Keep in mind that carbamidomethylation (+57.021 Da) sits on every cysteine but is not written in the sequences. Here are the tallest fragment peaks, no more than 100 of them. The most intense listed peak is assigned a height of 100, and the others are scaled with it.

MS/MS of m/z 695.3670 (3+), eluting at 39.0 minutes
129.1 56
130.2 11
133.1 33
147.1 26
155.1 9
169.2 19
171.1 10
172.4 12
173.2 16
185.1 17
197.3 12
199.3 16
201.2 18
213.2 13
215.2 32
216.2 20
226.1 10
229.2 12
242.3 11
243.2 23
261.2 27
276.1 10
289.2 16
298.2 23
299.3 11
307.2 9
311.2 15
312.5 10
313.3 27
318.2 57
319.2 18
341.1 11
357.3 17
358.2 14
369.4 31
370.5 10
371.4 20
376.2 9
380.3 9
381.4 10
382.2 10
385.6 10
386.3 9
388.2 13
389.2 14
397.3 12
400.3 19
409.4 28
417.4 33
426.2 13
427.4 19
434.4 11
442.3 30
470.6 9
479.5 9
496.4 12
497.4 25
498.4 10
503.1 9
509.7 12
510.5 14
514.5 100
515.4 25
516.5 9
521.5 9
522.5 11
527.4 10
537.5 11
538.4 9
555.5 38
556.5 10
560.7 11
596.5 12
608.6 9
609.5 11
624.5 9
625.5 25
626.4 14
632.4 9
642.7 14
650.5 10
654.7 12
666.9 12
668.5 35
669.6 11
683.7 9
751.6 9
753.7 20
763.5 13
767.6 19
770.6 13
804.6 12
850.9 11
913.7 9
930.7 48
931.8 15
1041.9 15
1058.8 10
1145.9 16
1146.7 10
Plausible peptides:
#1 LEQALLVTASQCQQPVGNK, firm
PTMs: only the fixed ones; Chemical formula: C88H150N26O30S; Error: +2.9 ppm; Intensity explained: 38%; Cleavages seen: 12 of 18; Observed mass: 2083.079 Da
Ion assignments:
  215.2 a2
  243.2 b2
  261.2 y2
  318.2 y3
  400.3 y4-NH3
  417.4 y4
  442.3 b4
  470.6 b9^2
  496.4 y5-H2O
  497.4 y5-NH3
  498.4 y5-NH3 iso1
  514.5 y5
  515.4 y5 iso1
  555.5 b5
  556.5 b5 iso1
  624.5 y6-H2O
  625.5 y6-NH3
  626.4 y6-NH3 iso1
  650.5 b6-H2O or y12-H2O^2
  668.5 b6
  669.6 b6 iso1
  767.6 b7
  770.6 y7
  930.7 y8
  931.8 y8 iso1

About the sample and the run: The sample was taken from Sus scrofa domesticus. Recorded for this sample: strain: Yorkshire; material: seminal plasma extracellular vesicles; extract: ultracentrifugation-isolated vesicles, urea lysis, FASP trypsin digest. Digestion protease: trypsin. The peptide ions were fragmented by HCD; the mass spectrometer was Orbitrap Fusion. Low-resolution MS/MS; allow 0.5 m/z on fragment masses.